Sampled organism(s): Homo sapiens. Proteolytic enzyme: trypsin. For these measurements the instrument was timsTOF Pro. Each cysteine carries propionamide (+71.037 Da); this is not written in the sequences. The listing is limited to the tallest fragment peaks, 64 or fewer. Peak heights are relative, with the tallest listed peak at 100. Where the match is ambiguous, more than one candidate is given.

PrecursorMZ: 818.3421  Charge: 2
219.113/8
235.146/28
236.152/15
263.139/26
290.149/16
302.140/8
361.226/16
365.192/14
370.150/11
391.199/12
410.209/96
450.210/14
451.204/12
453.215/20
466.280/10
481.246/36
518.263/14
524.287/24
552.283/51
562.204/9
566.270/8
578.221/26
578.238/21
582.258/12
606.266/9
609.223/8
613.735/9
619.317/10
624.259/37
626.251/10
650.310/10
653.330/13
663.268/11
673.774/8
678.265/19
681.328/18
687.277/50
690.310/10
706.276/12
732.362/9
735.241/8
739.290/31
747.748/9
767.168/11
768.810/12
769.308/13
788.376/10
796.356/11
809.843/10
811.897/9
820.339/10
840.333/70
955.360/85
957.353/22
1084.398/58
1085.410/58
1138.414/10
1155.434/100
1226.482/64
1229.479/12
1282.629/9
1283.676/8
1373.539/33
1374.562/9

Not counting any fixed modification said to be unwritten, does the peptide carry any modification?
No, nothing to report.

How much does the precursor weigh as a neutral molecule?
M = (m/z − 1.00728) × 2 = 1634.670 Da.

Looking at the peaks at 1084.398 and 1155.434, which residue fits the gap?
The residue matching the gap of 71.036 is alanine (A), residue mass 71.037.

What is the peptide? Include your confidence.
VYFAAEDTDCCTR, 99%

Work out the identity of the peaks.
219.113: FA internal, 235.146: a2, 263.139: b2, 290.149: FAA internal, 410.209: b3, 450.210: y3, 453.215: YFAA internal, 481.246: b4, 524.287: a5, 552.283: b5, 578.221: y9 2+, 613.735: y10 2+, 624.259: y4, 653.330: a6, 678.265: y11-H2O 2+, 681.328: b6, 687.277: y11 2+, 739.290: y5, 768.810: y12 2+, 769.308: y12 2+ iso1, 796.356: b7, 809.843: prec-NH3 2+, 840.333: y6, 955.360: y7, 1084.398: y8, 1085.410: y8 iso1, 1138.414: y9-NH3, 1155.434: y9, 1226.482: y10, 1373.539: y11